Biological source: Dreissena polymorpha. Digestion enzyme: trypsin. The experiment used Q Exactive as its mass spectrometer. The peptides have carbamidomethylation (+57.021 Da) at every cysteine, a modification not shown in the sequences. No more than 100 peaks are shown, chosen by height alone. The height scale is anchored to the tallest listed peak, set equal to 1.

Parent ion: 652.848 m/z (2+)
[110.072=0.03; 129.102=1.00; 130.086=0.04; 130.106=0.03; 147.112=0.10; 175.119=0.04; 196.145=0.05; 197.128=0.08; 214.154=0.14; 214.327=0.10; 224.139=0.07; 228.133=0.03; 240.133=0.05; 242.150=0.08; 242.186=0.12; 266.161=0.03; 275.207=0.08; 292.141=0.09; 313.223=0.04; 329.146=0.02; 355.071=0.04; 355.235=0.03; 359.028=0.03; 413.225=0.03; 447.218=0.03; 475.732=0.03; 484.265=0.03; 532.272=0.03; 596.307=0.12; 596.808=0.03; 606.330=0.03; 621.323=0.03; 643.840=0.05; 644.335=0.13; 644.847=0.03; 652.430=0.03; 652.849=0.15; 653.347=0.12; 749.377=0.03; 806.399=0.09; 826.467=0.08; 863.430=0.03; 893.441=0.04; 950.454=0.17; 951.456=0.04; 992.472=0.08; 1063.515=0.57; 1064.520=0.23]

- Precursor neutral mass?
  The neutral mass is 1303.681 Da, from (m/z − 1.00728) × 2.

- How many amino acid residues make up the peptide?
  The peptide is 13 residues long.

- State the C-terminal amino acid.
  R, that is, arginine.

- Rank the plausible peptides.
  QLLGSGGAHAHTR
How sure: very strong, 99%
Runners-up: none in contention

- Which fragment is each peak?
  H immonium = 110.07 | y1 = 175.12 | a2 = 214.15 | b2-H2O = 224.14 | b2 = 242.15 | b3 = 355.24 | y3 = 413.23 | y9++ = 447.22 | y10++ = 475.73 | y4 = 484.27 | y11++ = 532.27 | b7-NH3 = 596.31 | y5 = 621.32 | p-H2O++ = 643.84 | p-NH3++ = 644.34 | p++ = 652.85 | p++ isotope = 653.35 | y7 = 749.38 | y8 = 806.40 | y9 = 893.44 | y10 = 950.45 | y10 isotope = 951.46

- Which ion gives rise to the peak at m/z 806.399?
  For m/z 806.399, the assignment is y8: the last 8 residues (GGAHAHTR), charge 1+.